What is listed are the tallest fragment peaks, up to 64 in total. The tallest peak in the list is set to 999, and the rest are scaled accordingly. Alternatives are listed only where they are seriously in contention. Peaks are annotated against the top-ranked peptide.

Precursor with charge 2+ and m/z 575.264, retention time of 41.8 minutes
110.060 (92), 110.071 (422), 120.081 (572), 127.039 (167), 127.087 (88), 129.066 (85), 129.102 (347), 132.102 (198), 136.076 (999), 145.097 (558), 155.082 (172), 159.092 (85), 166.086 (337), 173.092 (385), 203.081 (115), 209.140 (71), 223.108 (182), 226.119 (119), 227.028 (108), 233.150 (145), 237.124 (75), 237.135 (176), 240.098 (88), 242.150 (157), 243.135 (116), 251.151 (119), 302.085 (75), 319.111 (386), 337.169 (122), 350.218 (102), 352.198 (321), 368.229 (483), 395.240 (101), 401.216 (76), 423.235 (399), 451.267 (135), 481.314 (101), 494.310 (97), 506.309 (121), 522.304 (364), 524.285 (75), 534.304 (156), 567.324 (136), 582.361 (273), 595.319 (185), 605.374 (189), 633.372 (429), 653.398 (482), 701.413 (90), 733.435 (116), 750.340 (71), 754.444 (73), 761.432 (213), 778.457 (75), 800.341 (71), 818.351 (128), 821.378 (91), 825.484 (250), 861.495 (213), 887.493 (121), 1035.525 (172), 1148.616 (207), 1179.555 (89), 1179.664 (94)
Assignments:
166.09: y1 +F
750.34: b6
821.38: b7 +A
120.08: Imm-F
136.08: Imm-Y
ID: KYTNNEAYF
Confidence: probable
Molecular formula: C53H72N12O17
Calculated mass: 1148.5138 Da
Share of listed intensity explained: 16%
Precursor neutral mass: 1148.513 Da
Order taken from the database: K1-E6

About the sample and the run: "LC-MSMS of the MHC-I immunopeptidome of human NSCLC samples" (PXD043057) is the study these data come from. Species of origin: Homo sapiens. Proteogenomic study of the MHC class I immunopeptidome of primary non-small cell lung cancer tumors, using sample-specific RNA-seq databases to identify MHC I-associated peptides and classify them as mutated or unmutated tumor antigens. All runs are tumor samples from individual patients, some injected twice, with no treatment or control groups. Conditions of this sample: material: lung tumor tissue; clinical group: non-small cell lung carcinoma; extract: MHC class I immunoprecipitation (W6/32), eluted peptides. Digestion: none; peptides measured without protease treatment. Run on orbitrap.